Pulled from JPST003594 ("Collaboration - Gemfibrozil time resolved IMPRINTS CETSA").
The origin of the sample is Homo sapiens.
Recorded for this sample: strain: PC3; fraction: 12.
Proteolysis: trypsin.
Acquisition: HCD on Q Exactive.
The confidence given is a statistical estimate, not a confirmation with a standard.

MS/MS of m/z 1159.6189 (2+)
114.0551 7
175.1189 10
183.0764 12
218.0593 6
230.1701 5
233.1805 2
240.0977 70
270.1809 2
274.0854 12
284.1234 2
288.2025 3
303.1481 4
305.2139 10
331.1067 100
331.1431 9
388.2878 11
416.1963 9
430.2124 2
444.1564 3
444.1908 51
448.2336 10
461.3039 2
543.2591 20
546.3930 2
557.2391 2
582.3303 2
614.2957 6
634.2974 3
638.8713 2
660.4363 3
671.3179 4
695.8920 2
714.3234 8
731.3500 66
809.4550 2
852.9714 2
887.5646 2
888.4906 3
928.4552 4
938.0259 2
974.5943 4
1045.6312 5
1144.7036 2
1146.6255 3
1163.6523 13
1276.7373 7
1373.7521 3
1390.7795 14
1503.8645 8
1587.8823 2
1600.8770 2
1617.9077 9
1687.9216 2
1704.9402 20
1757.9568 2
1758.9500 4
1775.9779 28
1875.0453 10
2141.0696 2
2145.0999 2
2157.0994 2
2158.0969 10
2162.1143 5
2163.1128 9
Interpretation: (ac)-AC(cam)GLVASNLNLK(tmtpro)PGEC(cam)LR (99%)
Modified residues: acetylation on the N-terminus, carbamidomethylation on C2, a TMTpro tag on K12 and carbamidomethylation on C16
Chemical formula: C92[13C]7H169N27[15N]2O30S2
Monoisotopic mass: 2317.2207 Da
Error: +1.1 ppm
Explained intensity: 75%
Bonds covered: 16 of 17
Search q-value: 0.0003
Protein: Galectin-1 (LGALS1, P09382)
Order taken from the database: G14-E15
Peaks accounted for: 175.1189 -> y1 +R, 288.2025 -> y2 +L, 448.2336 -> y3 +C(cam), 634.2974 -> y5 +GE, 731.3500 -> y6 +P, 1163.6523 -> y7 +K(tmtpro), 1276.7373 -> y8 +L, 1390.7795 -> y9 +N, 695.8920 -> y9^2+, 1503.8645 -> y10 +L, 1617.9077 -> y11 +N, 809.4550 -> y11^2+, 1704.9402 -> y12 +S, 852.9714 -> y12^2+, 1775.9779 -> y13 +A, 888.4906 -> y13^2+, 1875.0453 -> y14 +V, 938.0259 -> y14^2+, 114.0551 -> b1 +(ac)-A, 274.0854 -> b2 +C(cam), 331.1067 -> b3 +G, 444.1908 -> b4 +L, 543.2591 -> b5 +V, 614.2957 -> b6 +A, 928.4552 -> b9 +SNL, 1587.8823 -> b12 +NLK(tmtpro), 714.3234 -> y6-NH3, 1146.6255 -> y7-NH3, 1373.7521 -> y9-NH3, 1600.8770 -> y11-NH3, 1687.9216 -> y12-NH3, 1757.9568 -> y13-H2O, 1758.9500 -> y13-NH3, 416.1963 -> a4, 218.0593 -> internal C(cam)G, 270.1809 -> internal GLV, 284.1234 -> internal PGE, 331.1431 -> internal C(cam)GL, 430.2124 -> internal C(cam)GLV, 444.1564 -> internal PGEC(cam), 546.3930 -> internal LK(tmtpro), 557.2391 -> internal PGEC(cam)L, 660.4363 -> internal NLK(tmtpro), 305.2139 -> cleaved tag